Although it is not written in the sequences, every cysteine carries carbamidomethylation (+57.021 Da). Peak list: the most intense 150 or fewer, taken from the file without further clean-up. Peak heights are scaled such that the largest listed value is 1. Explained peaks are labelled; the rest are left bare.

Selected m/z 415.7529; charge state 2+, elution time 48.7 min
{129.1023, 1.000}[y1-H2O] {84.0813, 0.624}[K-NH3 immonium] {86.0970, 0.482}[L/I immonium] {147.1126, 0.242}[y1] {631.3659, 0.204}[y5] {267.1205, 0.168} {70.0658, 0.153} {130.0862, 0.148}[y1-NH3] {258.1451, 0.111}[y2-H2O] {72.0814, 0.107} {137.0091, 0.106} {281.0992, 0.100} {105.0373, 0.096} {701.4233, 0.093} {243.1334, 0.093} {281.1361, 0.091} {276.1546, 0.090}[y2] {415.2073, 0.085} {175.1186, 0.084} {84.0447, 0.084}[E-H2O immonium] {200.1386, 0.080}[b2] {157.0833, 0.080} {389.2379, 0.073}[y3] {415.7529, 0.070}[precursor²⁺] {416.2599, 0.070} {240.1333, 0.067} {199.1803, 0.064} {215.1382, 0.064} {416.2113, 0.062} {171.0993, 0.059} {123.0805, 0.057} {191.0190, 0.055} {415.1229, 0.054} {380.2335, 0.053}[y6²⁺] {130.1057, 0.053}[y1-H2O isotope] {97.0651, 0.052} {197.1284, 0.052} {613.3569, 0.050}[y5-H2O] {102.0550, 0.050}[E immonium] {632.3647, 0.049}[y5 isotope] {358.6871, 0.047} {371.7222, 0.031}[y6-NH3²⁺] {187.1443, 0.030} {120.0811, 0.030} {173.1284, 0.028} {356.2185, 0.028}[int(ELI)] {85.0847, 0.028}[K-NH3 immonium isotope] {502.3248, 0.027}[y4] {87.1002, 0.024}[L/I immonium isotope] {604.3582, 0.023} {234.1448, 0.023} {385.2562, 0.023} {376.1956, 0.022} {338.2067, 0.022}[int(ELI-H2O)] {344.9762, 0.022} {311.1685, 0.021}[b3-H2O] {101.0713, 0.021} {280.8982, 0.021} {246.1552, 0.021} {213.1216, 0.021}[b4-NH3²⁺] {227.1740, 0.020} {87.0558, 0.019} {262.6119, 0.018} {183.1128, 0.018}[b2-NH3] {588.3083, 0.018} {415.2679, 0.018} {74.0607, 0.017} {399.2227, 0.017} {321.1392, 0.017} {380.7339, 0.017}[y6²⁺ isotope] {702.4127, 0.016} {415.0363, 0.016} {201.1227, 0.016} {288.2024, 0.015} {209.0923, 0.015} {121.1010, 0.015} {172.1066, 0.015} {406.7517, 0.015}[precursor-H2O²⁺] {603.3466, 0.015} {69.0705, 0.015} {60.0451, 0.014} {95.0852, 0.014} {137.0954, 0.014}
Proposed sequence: AKELIEK
Assignment confidence: 0.90
Calculated mass: 829.4909 Da
Intensity explained: 59%
Neutral mass: 829.491 Da

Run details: Organisms in this study: Macaca mulatta and Rattus norvegicus. Experimental condition: material: dorsolateral prefrontal cortex; time: 7 years of age; age group: young; extract: heat-stable fraction, total lysate (unenriched). For digestion, trypsin was used. The spectra were recorded on Q Exactive.